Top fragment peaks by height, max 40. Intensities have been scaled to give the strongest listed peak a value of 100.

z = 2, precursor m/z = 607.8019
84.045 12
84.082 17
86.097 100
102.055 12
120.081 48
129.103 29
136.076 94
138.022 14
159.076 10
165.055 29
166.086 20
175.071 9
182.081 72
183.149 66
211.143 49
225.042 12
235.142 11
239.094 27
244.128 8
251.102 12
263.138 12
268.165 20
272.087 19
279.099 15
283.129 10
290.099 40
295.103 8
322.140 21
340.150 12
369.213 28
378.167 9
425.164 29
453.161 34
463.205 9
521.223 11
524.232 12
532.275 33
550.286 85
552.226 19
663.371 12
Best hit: SSDYVIPIGTY 99%
Modified residues: none
Molecular formula: C56H83N11O19
Monoisotopic mass: 1213.5867 Da
Mass error: +2.1 ppm
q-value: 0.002
Protein: Tyrosinase (TYR, P14679)
Location: 146-156
Protein's organism: Homo sapiens
Measured neutral mass: 1213.589 Da
Order taken from the database: P7-I8
Assigned peaks:
84.045 12 ?
84.082 17 ?
86.097 100 imm L/I
102.055 12 ?
120.081 48 ?
129.103 29 ?
136.076 94 imm Y
138.022 14 ?
159.076 10 internal-GT
165.055 29 ?
166.086 20 ?
175.071 9 b2
182.081 72 y1
183.149 66 internal-IP-CO
211.143 49 internal-IP
225.042 12 ?
235.142 11 internal-YV-CO
239.094 27 ?
244.128 8 ?
251.102 12 internal-DY-CO
263.138 12 internal-YV
268.165 20 internal-PIG
272.087 19 b3-H2O
279.099 15 internal-DY
283.129 10 y2
290.099 40 b3
295.103 8 ?
322.140 21 y3-H2O
340.150 12 y3
369.213 28 internal-PIGT
378.167 9 internal-DYV
425.164 29 a4
453.161 34 b4
463.205 9 ?
521.223 11 ?
524.232 12 a5
532.275 33 y5-H2O
550.286 85 y5
552.226 19 b5
663.371 12 y6

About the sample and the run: The sample analysed here came from Homo sapiens. The sample: extract: MHC class I immunoprecipitated peptides. Peptides analyzed as is, no protease digest. Spectrometer: orbitrap.